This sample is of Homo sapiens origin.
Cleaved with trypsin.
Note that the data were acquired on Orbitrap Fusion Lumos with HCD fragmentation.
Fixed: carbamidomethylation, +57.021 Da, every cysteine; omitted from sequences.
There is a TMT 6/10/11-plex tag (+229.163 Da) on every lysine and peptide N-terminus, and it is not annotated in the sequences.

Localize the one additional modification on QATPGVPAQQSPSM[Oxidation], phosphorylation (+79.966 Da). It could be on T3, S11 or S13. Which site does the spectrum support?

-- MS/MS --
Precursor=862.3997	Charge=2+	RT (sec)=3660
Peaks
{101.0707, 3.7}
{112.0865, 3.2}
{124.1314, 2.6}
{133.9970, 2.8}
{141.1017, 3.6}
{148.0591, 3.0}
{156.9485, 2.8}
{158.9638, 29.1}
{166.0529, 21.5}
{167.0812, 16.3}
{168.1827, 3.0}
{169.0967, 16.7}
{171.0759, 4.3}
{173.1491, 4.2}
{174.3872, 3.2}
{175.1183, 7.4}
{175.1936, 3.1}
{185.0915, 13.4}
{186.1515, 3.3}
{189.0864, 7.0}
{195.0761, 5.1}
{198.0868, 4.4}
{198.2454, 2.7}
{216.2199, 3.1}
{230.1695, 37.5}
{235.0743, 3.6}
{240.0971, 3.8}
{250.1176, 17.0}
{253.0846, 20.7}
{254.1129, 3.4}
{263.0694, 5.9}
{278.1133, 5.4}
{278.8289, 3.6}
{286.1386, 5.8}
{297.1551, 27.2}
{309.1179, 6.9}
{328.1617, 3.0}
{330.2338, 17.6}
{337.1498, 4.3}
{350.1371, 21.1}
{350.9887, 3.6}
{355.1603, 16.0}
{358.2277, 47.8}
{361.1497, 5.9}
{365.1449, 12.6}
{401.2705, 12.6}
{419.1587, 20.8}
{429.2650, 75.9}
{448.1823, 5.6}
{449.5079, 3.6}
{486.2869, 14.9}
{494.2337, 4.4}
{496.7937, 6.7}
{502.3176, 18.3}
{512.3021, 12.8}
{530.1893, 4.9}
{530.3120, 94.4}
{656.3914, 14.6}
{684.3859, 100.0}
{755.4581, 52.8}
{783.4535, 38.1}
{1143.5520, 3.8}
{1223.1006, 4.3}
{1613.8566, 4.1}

The modification resides on S11; written in full, QATPGVPAQQS[Phospho]PSM[Oxidation]. The modification must be on S11, not on S13, to fit y2 at 253.0846 and y3 at 350.1371. Ion(s) b3 at 530.3120, b5 at 684.3859 and b6 at 783.4535: match for S11, no match for T3.

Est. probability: 0.99
Peak labels: 101.0707 imm(Q); 141.1017 PA-CO internal; 166.0529 y1; 167.0812 PS-H2O internal; 169.0967 PA internal; 185.0915 PS internal; 189.0864 y2-CH4SO; 230.1695 tag ion; 235.0743 y2-H2O; 253.0846 y2; 286.1386 y3-CH4SO; 297.1551 PAQ internal; 328.1617 AQQ internal; 330.2338 a1; 350.1371 y3; 358.2277 b1; 401.2705 a2; 419.1587 y4-H3PO4; 429.2650 b2; 502.3176 a3; 512.3021 b3-H2O; 530.3120 b3; 656.3914 a5; 684.3859 b5; 755.4581 a6; 783.4535 b6